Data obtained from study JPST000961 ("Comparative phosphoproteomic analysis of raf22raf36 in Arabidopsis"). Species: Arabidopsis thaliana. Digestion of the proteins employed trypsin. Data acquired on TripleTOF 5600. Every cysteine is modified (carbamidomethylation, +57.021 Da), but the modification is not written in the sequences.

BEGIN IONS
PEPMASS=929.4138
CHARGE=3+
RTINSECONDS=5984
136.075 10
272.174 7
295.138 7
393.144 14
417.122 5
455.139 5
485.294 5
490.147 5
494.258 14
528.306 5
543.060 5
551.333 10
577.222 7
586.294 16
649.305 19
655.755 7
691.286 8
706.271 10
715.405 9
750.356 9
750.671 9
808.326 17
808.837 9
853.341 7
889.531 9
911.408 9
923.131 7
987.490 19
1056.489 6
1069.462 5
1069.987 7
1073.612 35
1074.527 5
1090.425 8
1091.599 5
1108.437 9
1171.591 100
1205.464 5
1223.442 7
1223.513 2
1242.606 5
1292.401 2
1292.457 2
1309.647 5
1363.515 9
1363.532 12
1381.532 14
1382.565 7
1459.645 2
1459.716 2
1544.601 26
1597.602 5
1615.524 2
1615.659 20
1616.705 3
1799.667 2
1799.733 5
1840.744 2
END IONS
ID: TSGM[Oxidation]PSETSDVDSAYAPSPQLPLS[Phospho]PR
Certainty: 0.90
PTMs: oxidation on M4 and phosphorylation on S24; Calculated monoisotopic mass: 2785.2154 Da; Mass error: +1.5 ppm; Explained intensity: 67%; Bond coverage: 11 of 25; Species: Arabidopsis thaliana; Precursor neutral mass: 2785.220 Da; Residues whose order the peaks leave open: T1-M4, P5-S6, T8-V11, D12-A14, P19-L21, P22-S24, P25-R26
Fragment ions:
* 1171.591 = y10
* 1073.612 = y10-H3PO4
* 1544.601 = b15
* 1615.659 = b16
* 649.305 = y5
* 987.490 = y8
* 586.294 = y10++
* 494.258 = y8++
* 393.144 = b4
* 1381.532 = b14
* 1363.532 = b14-H2O
* 551.333 = y5-H3PO4
* 136.075 = immonium Y
* 706.271 = b7
* 1108.437 = b11
* 889.531 = y8-H3PO4
* 1090.425 = b11-H2O
* 272.174 = y2
* 577.222 = b6
* 1597.602 = b16-H2O
* 1074.527 = y9
* 1205.464 = b12-H2O
* 1242.606 = y11
* 1799.733 = b18
* 1459.716 = y13-NH3